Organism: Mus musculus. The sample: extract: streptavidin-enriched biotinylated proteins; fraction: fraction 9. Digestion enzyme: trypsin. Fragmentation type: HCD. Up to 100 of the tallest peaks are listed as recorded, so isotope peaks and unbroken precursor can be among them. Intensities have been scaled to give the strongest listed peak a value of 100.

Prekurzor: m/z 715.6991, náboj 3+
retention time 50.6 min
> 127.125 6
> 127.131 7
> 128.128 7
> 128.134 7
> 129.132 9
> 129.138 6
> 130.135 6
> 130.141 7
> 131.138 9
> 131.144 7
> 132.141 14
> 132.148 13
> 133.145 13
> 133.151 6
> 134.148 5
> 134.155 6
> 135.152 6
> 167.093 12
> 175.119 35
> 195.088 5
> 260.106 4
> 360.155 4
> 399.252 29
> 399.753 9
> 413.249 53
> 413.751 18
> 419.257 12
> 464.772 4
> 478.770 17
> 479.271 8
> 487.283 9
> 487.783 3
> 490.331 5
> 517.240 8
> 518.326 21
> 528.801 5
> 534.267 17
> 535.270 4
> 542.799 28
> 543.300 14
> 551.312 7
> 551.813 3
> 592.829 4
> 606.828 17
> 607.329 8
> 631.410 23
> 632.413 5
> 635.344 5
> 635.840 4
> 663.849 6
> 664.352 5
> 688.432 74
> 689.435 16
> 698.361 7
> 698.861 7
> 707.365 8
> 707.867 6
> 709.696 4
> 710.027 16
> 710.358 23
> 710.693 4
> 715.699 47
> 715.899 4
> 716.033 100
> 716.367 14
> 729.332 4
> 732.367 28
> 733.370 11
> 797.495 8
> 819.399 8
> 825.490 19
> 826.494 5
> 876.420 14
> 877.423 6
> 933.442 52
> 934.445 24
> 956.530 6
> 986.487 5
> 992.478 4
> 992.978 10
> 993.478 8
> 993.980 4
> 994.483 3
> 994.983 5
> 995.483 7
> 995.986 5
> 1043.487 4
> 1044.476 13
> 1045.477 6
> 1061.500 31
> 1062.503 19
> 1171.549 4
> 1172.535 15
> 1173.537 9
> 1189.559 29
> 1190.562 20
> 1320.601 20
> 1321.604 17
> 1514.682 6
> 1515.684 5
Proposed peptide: [+304.2071]-NVLGHMQQGGSPTPFDR - high
Mods: a TMTpro tag on the N-terminus
Molecular formula: C86[13C]7H146N26[15N]2O28S
Error: -0.1 ppm
Share of listed intensity explained: 90%
Bond coverage: 13 of 16
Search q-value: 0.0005
Protein: ATP-dependent 6-phosphofructokinase, muscle type (Pfkm, P47857)
Protein's organism: Mus musculus
Neutral mass: 2144.075 Da
Peak annotations: 127.13 is reporter | 127.13 is reporter | 128.13 is reporter | 128.13 is reporter | 129.13 is reporter | 129.14 is reporter | 130.14 is reporter | 130.14 is reporter | 131.14 is reporter | 131.14 is reporter | 132.14 is reporter | 132.15 is reporter | 133.15 is reporter | 133.15 is reporter | 134.15 is reporter | 134.16 is reporter | 135.15 is reporter | 167.09 is internal-GH-28 | 175.12 is y1 | 195.09 is internal-GH | 260.11 is internal-MQ | 360.16 is internal-PFD | 413.25 is b5^2 | 413.75 is b5^2 13C | 419.26 is b1 | 478.77 is b6^2 | 479.27 is b6^2 13C | 490.33 is a2 | 517.24 is y4-17 | 518.33 is b2 | 534.27 is y4 | 535.27 is y4 13C | 542.80 is b7^2 | 543.30 is b7^2 13C | 606.83 is b8^2 | 607.33 is b8^2 13C | 631.41 is b3 | 632.41 is b3 13C | 635.34 is b9^2 | 635.84 is b9^2 13C | 663.85 is b10^2 | 664.35 is b10^2 13C | 688.43 is b4 | 689.44 is b4 13C | 698.36 is b11-18^2 | 698.86 is b11-18^2 13C | 707.37 is b11^2 | 707.87 is b11^2 13C | 709.70 is parent-18^3 | 710.03 is parent-17^3 | 710.36 is parent-17^3 13C | 710.69 is parent-17^3 13C2 | 715.70 is parent^3 | 716.03 is parent^3 13C | 716.37 is parent^3 13C2 | 729.33 is y13^2 | 732.37 is y6 | 733.37 is y6 13C | 797.50 is a5 | 819.40 is y7 | 825.49 is b5 | 826.49 is b5 13C | 876.42 is y8 | 877.42 is y8 13C | 933.44 is y9 | 934.45 is y9 13C | 956.53 is b6 | 1043.49 is y10-18 | 1044.48 is y10-17 | 1045.48 is y10-17 13C | 1061.50 is y10 | 1062.50 is y10 13C | 1171.55 is y11-18 | 1172.54 is y11-17 | 1173.54 is y11-17 13C | 1189.56 is y11 | 1190.56 is y11 13C | 1320.60 is y12 | 1321.60 is y12 13C | 1514.68 is y14 | 1515.68 is y14 13C